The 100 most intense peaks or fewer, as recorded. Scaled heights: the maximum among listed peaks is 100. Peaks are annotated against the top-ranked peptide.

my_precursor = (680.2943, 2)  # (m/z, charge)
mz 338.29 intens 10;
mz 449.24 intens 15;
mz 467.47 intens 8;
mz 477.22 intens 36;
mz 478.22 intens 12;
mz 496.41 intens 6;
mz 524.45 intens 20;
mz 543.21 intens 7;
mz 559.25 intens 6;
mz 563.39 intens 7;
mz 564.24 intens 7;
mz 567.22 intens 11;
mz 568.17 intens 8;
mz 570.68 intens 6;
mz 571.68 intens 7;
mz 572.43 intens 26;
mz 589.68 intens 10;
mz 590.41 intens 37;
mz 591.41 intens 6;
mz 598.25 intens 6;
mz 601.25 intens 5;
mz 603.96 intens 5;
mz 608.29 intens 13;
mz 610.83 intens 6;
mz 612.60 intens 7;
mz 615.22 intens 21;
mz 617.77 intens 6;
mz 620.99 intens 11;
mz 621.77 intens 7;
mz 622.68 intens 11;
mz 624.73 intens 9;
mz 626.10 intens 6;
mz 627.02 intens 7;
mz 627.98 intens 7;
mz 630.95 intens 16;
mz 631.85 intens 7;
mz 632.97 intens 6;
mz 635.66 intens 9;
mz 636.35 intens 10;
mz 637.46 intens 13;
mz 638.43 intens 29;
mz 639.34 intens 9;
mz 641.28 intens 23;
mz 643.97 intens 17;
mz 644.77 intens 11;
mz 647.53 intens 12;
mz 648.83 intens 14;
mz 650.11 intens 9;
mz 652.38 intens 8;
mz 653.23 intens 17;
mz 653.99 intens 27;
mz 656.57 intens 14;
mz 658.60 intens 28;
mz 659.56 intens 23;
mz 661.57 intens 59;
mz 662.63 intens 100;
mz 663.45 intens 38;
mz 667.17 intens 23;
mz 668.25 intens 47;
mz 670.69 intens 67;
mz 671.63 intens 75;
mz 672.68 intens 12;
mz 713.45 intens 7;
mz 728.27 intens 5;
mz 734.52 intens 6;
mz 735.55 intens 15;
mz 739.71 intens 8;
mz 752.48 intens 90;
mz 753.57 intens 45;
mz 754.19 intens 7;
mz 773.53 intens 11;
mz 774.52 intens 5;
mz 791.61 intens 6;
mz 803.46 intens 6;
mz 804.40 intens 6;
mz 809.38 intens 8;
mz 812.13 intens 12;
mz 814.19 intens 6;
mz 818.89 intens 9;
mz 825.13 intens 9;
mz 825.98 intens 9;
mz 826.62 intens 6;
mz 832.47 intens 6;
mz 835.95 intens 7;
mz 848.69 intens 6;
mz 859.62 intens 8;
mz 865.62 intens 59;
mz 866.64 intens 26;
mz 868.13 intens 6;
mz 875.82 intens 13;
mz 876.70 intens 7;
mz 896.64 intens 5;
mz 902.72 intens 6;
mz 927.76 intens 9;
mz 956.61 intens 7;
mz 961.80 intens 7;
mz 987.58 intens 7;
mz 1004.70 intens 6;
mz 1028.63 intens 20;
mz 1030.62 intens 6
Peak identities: y2 at 338.29, y3 at 467.47, y4 at 524.45, y5 at 638.43, y6 at 752.48, y7 at 865.62, y8 at 1028.63, y9^2 at 572.43, b5 at 608.29, y6-H2O at 734.52, b4-H2O at 477.22, b5-H2O at 590.41, precursor-H2O^2 at 671.63, b4-H2O 13C at 478.22, b5-H2O 13C at 591.41, y5 13C at 639.34, y6 13C at 753.57, y7 13C at 866.64
Best hit: ESDYLNNGEYR
Confidence: high, 99%
Elemental formula: C57H82N16O23; Error: +0.1 ppm; Backbone bonds with an ion: 8 of 10; Protein's organism: Selaginella moellendorffii; Precursor neutral mass: 1358.574 Da; Residues whose order the peaks leave open: E1-S2, Y10-R11

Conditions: This one is from Selaginella moellendorffii. Recorded for this sample: run type: fraction series; material: green tissue; extract: native protein extract, size exclusion chromatography; fraction: SEC fraction 06. Enzyme: trypsin. The mass spectrometer was Orbitrap Fusion Lumos. Expect fragment mass errors of up to 0.5 m/z.